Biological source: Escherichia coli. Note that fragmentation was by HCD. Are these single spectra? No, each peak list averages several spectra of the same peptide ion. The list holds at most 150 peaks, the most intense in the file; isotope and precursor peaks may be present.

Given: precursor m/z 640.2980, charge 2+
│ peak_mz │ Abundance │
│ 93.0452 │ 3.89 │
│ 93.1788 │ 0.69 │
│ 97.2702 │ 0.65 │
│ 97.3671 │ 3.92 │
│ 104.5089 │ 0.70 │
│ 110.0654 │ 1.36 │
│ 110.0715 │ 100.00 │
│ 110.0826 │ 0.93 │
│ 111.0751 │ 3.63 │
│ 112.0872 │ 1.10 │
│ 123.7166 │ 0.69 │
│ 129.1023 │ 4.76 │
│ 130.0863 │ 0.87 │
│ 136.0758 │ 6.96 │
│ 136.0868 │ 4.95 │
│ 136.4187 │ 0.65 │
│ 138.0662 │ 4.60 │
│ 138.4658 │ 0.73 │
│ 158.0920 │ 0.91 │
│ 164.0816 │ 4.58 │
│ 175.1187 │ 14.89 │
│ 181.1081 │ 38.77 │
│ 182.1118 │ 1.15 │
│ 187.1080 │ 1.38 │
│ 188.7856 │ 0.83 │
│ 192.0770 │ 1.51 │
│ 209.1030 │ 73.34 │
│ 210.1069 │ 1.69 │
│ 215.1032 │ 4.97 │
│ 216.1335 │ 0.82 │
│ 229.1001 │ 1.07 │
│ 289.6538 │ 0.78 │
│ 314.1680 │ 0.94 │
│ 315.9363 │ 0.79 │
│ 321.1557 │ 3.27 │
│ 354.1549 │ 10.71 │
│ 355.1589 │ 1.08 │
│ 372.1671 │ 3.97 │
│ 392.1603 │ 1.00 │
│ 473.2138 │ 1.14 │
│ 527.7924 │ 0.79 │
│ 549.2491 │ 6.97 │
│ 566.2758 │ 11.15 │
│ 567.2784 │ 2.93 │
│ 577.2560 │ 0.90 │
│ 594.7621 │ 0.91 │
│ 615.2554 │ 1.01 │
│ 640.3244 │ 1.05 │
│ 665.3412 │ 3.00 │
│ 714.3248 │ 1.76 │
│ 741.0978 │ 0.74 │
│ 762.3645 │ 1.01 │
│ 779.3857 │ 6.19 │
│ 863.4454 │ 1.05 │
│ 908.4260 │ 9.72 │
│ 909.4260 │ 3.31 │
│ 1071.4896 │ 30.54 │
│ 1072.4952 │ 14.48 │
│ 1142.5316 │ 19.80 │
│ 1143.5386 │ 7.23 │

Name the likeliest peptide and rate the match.
HAYENVPMYR
Est. probability: 99%

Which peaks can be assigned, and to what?
175.12 = y1; 566.28 = y4; 665.34 = y5; 779.39 = y6; 908.43 = y7; 1071.49 = y8; 1142.53 = y9; 209.10 = b2; 372.17 = b3; 615.26 = b5; 714.32 = b6; 158.09 = y1-17; 321.16 = y2-17; 549.25 = y4-17; 762.36 = y6-17; 354.15 = b3-18; 181.11 = a2; 229.10 = PM internal; 392.16 = PMY internal; 110.07 = H immonium; 112.09 = R-17 immonium; 136.08 = Y immonium; 111.08 = H immonium+i; 182.11 = a2+i; 210.11 = b2+i; 355.16 = b3-18+i; 567.28 = y4+i; 909.43 = y7+i; 1072.50 = y8+i; 1143.54 = y9+i

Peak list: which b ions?
b2, b3, b5 and b6.

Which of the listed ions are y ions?
y1, y4, y5, y6, y7, y8 and y9.